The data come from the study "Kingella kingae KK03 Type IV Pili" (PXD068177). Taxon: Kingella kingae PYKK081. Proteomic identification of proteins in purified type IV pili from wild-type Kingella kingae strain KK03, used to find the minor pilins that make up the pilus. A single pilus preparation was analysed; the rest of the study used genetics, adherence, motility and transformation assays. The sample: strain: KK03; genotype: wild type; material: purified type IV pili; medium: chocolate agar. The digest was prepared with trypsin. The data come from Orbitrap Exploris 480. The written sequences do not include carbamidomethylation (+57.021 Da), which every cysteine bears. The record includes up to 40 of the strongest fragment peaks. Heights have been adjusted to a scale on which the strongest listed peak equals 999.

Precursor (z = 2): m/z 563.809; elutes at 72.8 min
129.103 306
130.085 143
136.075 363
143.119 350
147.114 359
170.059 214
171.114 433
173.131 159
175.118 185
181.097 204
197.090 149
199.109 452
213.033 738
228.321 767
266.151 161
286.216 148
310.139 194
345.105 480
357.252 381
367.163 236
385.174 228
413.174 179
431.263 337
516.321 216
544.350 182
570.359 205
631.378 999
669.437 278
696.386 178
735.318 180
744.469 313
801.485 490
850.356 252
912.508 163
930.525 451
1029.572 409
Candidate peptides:
#1 DNDLVVNPLK, confident
Elemental formula: C49H83N13O17; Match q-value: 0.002; Protein match: Large ribosomal subunit assembly factor BipA (typA, A0AAX2J5H0); Residues: 528-537; Organism: Kingella kingae; Observed mass: 1125.603 Da; Stretches of unproven order: D1-D3, V6-N7, P8-L9
Ion assignments: 129.10 y(1)-H2O | 130.09 y(1)-NH3 | 147.11 y(1) | 345.11 b(3) | 357.25 y(3) | 570.36 y(5) | 669.44 y(6)